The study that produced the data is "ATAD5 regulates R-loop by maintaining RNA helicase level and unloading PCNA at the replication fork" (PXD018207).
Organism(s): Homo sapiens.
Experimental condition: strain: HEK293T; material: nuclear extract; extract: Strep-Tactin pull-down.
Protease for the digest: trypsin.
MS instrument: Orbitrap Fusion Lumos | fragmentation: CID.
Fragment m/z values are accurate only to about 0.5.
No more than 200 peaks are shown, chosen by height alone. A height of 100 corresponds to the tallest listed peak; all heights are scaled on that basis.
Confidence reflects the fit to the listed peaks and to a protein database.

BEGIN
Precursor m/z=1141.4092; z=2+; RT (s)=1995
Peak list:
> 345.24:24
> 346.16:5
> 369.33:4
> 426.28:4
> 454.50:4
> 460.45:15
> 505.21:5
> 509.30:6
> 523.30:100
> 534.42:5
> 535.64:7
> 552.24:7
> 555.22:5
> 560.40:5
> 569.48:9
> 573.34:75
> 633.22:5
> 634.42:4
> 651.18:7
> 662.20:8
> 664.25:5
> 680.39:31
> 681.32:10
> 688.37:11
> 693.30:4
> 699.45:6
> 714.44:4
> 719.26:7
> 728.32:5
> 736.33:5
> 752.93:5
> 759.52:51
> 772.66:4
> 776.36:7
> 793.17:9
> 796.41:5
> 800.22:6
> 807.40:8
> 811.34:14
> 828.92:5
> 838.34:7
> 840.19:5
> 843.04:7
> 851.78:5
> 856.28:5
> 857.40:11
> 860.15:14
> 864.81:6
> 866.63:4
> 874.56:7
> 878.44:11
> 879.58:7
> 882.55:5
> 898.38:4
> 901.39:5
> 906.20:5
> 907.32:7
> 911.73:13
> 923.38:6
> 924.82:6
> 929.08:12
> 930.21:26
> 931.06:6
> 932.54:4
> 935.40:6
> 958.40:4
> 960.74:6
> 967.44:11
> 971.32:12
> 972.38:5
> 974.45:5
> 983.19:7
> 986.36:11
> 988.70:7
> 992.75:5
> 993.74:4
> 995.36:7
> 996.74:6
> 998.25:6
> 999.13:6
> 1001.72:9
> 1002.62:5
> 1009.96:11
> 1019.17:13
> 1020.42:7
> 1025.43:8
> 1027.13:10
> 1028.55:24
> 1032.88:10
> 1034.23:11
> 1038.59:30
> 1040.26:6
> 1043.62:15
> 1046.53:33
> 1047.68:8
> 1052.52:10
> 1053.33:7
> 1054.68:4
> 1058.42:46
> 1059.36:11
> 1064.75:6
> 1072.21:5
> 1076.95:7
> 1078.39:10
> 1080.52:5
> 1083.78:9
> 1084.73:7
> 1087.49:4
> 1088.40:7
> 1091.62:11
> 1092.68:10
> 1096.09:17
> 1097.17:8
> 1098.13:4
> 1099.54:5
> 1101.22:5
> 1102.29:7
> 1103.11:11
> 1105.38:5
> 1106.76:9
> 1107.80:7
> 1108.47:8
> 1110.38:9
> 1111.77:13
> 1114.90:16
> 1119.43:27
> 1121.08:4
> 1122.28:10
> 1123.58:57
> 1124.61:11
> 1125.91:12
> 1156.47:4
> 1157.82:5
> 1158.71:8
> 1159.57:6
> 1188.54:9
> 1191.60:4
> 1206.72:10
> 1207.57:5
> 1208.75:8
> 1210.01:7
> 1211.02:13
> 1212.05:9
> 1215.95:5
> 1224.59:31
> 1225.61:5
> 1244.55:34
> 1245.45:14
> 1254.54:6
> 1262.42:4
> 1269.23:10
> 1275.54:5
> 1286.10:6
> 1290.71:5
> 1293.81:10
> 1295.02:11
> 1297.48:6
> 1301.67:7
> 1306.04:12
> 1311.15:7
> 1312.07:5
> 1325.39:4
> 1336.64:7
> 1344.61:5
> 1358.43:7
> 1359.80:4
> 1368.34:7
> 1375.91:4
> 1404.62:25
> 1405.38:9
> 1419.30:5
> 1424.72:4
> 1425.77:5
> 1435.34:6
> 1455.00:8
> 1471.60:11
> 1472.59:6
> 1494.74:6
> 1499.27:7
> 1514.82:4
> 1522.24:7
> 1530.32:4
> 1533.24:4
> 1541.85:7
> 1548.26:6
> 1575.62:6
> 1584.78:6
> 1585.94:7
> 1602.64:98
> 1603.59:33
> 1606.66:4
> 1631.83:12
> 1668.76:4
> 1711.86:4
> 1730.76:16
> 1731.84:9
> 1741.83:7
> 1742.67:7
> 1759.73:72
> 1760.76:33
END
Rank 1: [Acetyl]-TTC[Carbamidomethyl]FQPTC[Carbamidomethyl]VSSC[Carbamidomethyl]C[Carbamidomethyl]QPSC[Carbamidomethyl]C[Carbamidomethyl] - 0.75
Observed mass: 2280.804 Da
Ions assigned: [(523.30, "y4"), (1602.64, "y13"), (1759.73, "b14"), (759.52, "b6-H2O"), (1058.42, "y8"), (1244.55, "y10"), (1760.76, "b14 M+1"), (1603.59, "y13 M+1"), (680.39, "b5"), (1224.59, "b10"), (1038.59, "b8"), (1404.62, "y11"), (1730.76, "y14"), (1245.45, "y10 M+1"), (811.34, "y6"), (971.32, "y7"), (1631.83, "b13"), (1471.60, "b12"), (878.44, "b7"), (1059.36, "y8 M+1"), (681.32, "b5 M+1"), (1731.84, "y14 M+1"), (879.58, "b7 M+1"), (552.24, "b4"), (1020.42, "b8-H2O"), (1741.83, "b14-H2O"), (1472.59, "b12 M+1"), (972.38, "y7 M+1"), (1225.61, "b10 M+1"), (426.28, "y3")]